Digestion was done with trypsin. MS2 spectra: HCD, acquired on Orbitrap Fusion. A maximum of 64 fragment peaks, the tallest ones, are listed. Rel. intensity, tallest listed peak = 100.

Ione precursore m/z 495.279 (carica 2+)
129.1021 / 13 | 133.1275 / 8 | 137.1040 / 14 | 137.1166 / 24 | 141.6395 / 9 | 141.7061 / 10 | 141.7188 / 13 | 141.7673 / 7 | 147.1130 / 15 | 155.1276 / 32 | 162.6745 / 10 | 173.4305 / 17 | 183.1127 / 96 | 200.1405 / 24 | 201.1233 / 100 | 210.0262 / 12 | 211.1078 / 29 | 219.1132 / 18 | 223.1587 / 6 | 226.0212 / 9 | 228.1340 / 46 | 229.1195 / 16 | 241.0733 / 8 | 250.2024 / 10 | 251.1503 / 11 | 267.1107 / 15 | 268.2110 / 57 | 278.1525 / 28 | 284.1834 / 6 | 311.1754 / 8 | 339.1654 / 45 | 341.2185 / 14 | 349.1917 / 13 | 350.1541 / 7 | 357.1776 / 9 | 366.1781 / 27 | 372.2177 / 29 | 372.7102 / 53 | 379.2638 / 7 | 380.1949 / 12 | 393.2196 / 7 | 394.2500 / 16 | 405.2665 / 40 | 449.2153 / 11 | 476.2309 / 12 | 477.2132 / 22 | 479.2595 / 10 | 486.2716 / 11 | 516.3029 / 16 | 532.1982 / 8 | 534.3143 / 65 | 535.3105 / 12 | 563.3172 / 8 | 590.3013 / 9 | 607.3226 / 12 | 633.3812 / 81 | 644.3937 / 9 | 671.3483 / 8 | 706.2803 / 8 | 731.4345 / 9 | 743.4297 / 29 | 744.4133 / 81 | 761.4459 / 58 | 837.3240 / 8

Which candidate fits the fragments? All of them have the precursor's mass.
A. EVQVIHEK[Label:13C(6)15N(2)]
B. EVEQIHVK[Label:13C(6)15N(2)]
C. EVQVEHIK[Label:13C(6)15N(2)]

C - EVQVEHIK[Label:13C(6)15N(2)].

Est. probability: 0.99
What each peak is:
y1	155.1276
y2	268.2110
y3	405.2665
y4	534.3143
y5	633.3812
y6	761.4459
b2	229.1195
b3	357.1776
y1-H2O	137.1166
y2-H2O	250.2024
y4-H2O	516.3029
y6-H2O	743.4297
y6-NH3	744.4133
y6-H2O 2+	372.2177
y6-NH3 2+	372.7102
b2-H2O	211.1078
b3-H2O	339.1654
a2	201.1233
p-H2O 2+	486.2716
internal-VQ-CO	200.1405
internal-VQ	228.1340
internal-HI	251.1503
internal-EH	267.1107
internal-VEH	366.1781
internal-EHI	380.1949
internal-VEHI	479.2595